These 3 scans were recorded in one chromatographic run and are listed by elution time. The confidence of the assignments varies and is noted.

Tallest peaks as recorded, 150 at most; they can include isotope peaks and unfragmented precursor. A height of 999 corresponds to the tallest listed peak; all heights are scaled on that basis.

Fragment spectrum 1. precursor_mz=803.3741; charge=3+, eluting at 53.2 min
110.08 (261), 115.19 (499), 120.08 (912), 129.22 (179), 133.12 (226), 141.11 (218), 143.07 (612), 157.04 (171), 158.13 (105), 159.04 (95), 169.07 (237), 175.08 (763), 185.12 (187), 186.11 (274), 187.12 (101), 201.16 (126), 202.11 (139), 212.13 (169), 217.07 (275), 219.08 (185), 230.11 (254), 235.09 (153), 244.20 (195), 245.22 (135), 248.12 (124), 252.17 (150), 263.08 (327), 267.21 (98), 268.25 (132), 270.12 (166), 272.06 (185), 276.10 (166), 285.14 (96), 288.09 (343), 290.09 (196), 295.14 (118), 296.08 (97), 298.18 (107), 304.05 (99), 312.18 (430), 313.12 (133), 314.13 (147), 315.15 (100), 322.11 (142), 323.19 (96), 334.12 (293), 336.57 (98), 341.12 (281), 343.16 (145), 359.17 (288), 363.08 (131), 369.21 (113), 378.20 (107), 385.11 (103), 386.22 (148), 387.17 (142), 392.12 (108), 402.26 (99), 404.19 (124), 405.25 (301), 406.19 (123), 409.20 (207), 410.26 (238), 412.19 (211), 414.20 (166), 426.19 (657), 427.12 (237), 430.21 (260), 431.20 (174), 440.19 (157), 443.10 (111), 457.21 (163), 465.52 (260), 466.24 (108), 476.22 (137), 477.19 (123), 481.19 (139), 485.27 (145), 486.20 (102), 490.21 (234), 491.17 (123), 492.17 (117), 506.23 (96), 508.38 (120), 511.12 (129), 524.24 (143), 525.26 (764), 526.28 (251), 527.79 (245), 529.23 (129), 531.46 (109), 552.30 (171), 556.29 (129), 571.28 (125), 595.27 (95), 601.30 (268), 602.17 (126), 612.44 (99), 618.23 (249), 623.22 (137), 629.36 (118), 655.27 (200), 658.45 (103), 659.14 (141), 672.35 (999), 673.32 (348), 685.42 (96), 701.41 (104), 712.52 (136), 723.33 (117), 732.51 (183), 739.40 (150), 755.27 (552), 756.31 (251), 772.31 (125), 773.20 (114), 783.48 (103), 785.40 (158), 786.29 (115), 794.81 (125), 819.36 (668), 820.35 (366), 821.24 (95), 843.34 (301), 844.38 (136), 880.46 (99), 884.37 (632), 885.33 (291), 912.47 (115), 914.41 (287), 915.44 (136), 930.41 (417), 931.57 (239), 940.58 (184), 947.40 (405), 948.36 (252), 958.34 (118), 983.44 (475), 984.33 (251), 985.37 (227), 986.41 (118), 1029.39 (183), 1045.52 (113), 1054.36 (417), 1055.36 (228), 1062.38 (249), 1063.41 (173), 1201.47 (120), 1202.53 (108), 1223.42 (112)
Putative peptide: AASEAVK(+57.02)EAANSC(+57.02)DQFFVNHR
Assignment confidence: favoured
Peak identities: 110.08 (imm. H), 115.19 (a2+), 120.08 (imm. F), 143.07 (b2+), 175.08 (y1+), 202.11 (a3+), 230.11 (b3+), 263.08 (y4++), 295.14 (y2-NH3+), 312.18 (y2+), 341.12 (b4-H2O+), 359.17 (b4+), 409.20 (y3-NH3+), 412.19 (b5-H2O+), 426.19 (y3+), 427.12 (y3+ M+1), 430.21 (b5+), 525.26 (y4+), 526.28 (y4+ M+1), 529.23 (b6+), 655.27 (y10++ or y5-NH3+), 672.35 (y5+), 673.32 (y5+ M+1), 712.52 (y11++), 783.48 (y13++), 819.36 (y6+), 820.35 (y6+ M+1), 843.34 (b8+), 844.38 (b8+ M+1), 914.41 (b9+), 915.44 (b9+ M+1), 930.41 (y7-NH3+), 931.57 (y7-NH3+ M+1), 940.58 (y15++), 947.40 (y7+), 948.36 (y7+ M+1)

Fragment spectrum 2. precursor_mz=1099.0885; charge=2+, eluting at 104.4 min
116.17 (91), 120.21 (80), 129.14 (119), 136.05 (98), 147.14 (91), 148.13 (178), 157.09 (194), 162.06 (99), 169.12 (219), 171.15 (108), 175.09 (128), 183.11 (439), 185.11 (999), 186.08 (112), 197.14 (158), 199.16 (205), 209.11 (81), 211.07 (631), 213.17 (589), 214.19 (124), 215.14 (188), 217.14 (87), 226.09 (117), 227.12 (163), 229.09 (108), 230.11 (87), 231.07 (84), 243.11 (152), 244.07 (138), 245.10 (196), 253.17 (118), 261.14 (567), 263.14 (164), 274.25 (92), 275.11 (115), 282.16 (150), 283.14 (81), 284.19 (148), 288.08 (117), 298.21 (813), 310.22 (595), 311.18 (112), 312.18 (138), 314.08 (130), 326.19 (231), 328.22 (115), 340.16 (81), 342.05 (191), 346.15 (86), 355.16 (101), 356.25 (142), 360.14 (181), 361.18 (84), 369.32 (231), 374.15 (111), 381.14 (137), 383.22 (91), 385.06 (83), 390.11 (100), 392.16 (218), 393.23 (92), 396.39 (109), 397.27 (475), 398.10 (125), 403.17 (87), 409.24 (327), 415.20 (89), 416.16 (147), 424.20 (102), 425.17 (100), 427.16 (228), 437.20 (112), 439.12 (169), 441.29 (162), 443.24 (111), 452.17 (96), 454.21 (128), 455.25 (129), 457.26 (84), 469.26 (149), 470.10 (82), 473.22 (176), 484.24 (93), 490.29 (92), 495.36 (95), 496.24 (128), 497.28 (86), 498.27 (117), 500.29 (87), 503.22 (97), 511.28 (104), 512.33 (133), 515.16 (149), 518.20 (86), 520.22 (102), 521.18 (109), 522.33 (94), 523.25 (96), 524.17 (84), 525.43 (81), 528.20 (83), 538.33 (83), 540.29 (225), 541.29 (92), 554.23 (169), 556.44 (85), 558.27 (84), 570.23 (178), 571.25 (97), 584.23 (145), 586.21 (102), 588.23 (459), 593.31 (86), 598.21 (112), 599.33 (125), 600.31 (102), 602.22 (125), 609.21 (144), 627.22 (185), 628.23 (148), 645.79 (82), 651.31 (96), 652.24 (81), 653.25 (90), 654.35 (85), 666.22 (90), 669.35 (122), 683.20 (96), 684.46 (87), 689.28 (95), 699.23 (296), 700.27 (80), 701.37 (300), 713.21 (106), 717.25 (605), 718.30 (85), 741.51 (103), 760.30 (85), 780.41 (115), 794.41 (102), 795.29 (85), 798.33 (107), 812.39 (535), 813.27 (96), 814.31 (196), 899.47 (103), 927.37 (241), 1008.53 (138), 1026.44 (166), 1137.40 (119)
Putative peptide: AILVE(+14.02)SGQPVEFDEPLVVIE
Assignment confidence: probable
Peak identities: 148.13 (y1+), 157.09 (a2+), 185.11 (b2+), 243.11 (y2-H2O+), 261.14 (y2+), 298.21 (b3+), 360.14 (y3+), 369.32 (a4+), 397.27 (b4+), 398.10 (b4+ M+1), 441.29 (y4-H2O+), 512.33 (a5+), 540.29 (b5+), 541.29 (b5+ M+1), 599.33 (a6+), 669.35 (y6+), 684.46 (b7+), 780.41 (y7-H2O+), 794.41 (b8-H2O+), 812.39 (b8+), 813.27 (b8+ M+1), 1008.53 (b10+)

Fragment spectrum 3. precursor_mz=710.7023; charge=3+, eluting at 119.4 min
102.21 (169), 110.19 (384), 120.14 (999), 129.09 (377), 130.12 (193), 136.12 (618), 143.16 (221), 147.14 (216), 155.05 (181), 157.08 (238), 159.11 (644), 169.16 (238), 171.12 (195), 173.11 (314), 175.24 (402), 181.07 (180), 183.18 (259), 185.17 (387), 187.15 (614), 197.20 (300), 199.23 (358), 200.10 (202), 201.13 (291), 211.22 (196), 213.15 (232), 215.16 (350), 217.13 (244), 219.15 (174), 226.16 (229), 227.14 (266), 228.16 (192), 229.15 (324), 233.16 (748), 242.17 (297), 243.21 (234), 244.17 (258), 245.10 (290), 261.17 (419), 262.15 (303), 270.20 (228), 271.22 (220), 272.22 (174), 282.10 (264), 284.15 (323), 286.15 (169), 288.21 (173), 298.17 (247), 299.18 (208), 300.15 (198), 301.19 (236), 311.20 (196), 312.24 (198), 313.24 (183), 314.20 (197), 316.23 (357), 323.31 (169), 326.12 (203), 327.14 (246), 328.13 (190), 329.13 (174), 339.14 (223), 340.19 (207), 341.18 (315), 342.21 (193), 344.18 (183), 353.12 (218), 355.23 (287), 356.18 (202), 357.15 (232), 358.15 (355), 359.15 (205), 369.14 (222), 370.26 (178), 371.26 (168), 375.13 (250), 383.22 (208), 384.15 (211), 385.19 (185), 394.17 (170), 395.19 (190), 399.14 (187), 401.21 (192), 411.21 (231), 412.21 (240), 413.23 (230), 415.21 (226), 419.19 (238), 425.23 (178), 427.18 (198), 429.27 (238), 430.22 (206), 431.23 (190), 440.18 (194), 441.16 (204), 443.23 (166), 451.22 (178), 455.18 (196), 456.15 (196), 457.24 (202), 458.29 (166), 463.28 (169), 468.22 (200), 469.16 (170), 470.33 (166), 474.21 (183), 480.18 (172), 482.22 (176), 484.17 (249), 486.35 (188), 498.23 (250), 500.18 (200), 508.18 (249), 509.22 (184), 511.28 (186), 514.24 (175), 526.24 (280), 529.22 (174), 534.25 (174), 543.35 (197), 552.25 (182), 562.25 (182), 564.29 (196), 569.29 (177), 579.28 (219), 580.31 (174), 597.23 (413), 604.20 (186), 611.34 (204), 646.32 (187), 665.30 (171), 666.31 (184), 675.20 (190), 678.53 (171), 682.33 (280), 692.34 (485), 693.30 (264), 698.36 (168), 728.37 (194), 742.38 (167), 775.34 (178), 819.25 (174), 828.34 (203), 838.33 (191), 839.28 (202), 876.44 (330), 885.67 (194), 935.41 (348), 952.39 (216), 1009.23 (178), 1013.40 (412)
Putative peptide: IFVDEAVSE(+14.02)LHTIQDMLR
Assignment confidence: favoured
Not ruled out: IFVDE(+14.02)AVSELHTIQDMLR - outside chance
These differ only in where the modification sits.
Peak identities, taking the likeliest candidate: 110.19 (imm. H), 120.14 (imm. F), 175.24 (y1+), 233.16 (a2+), 261.17 (b2+), 288.21 (y2+), 419.19 (y3+), 534.25 (y4+), 604.20 (b5+), 675.20 (b6+), 678.53 (b12++), 728.37 (y12++), 775.34 (y6+), 876.44 (y7+), 935.41 (y16++), 1009.23 (y17++), 1013.40 (y8+)

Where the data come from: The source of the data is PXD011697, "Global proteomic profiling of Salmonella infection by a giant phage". Sample source (organism): Salmonella phage SPN3US. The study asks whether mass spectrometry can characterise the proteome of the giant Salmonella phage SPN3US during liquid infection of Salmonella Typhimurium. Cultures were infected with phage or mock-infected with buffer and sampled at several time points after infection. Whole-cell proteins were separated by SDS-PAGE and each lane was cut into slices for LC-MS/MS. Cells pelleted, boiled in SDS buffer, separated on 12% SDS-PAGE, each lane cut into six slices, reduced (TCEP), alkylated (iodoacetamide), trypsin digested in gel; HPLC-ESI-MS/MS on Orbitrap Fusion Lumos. Sample conditions: material: cells; medium: M9CA medium with glucose. The digesting enzyme was trypsin. The data come from Orbitrap Fusion Lumos. Fragment tolerance: 0.5 m/z.